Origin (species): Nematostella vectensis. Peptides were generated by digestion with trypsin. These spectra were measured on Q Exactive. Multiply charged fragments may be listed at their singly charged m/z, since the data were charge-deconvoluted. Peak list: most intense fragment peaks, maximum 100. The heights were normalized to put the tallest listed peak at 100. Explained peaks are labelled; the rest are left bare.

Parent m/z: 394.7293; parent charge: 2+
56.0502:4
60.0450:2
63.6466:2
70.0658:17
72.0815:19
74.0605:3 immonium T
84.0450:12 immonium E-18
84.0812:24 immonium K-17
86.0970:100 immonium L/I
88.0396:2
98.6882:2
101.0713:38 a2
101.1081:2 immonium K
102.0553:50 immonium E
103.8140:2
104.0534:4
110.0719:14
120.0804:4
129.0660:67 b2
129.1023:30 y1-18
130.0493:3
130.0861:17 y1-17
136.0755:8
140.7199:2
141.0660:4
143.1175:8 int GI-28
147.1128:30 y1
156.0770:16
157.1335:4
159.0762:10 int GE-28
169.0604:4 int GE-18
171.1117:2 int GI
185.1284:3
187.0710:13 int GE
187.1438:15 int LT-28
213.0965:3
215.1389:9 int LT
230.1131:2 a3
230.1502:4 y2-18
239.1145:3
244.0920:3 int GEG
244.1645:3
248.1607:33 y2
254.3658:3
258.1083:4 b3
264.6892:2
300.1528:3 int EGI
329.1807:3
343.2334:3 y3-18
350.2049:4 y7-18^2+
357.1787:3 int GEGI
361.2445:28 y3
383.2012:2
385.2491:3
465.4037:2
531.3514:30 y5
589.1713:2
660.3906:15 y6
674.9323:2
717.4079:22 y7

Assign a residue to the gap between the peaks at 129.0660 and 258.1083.
The spacing of 129.0423 matches glutamate (E), whose residue mass is 129.0426.

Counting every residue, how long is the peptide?
Length: 8 residues.

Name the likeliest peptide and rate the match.
AGEGILTK (confident)

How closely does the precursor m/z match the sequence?
Theoretical m/z = 394.7293, thus error = +0.1 ppm.

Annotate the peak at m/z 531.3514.
m/z 531.3514: y5, the last 5 residues (GILTK), charge 1+.